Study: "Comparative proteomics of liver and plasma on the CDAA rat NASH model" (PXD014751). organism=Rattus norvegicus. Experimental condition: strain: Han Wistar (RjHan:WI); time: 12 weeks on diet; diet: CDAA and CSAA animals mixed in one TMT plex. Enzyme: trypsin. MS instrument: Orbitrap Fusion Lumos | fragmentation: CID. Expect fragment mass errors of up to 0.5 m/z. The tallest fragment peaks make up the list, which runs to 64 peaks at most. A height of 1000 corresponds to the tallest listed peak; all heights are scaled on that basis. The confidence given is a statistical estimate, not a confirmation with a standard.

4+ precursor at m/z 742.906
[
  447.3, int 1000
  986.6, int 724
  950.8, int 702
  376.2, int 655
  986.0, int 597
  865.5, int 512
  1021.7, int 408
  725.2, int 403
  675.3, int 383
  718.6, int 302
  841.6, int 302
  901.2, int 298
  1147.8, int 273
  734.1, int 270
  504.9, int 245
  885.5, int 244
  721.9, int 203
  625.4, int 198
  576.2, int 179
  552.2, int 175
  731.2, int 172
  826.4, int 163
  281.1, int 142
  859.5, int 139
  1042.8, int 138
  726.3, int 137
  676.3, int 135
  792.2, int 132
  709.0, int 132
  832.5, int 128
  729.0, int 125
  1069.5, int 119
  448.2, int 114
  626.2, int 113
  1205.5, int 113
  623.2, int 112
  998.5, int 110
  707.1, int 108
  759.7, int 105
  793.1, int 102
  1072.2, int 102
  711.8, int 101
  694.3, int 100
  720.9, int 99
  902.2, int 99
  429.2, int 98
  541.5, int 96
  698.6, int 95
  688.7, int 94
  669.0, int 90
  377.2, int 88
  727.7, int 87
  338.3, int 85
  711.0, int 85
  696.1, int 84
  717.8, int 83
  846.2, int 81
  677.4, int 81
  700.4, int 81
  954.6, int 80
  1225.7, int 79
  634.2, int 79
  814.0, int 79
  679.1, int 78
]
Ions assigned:
376.2 y1+
447.3 y2+
826.4 y5+
998.5 y7+
1069.5 y8+
1042.8 y18++
1147.8 y20++
429.2 b2+
576.2 b3+
675.3 b4+
885.5 b6+
727.7 b12++
792.2 b13++
865.5 b14++
950.8 b16++
986.0 b17++
1021.7 b18++
1072.2 b19++
1205.5 b21++
718.6 b12-H2O++
954.6 a7+
901.2 y15++ or b15++
377.2 y1+ iso1
448.2 y2+ iso1
676.3 b4+ iso1
Rank 1: [TMT6plex]-AQFVPLPVSVSVEFAVAATDC[Trioxidation]IAK[TMT6plex] 85%
Residues the ladder does not order: A1-Q2, P5-L6, P7-V12, A15-V16, D20-C21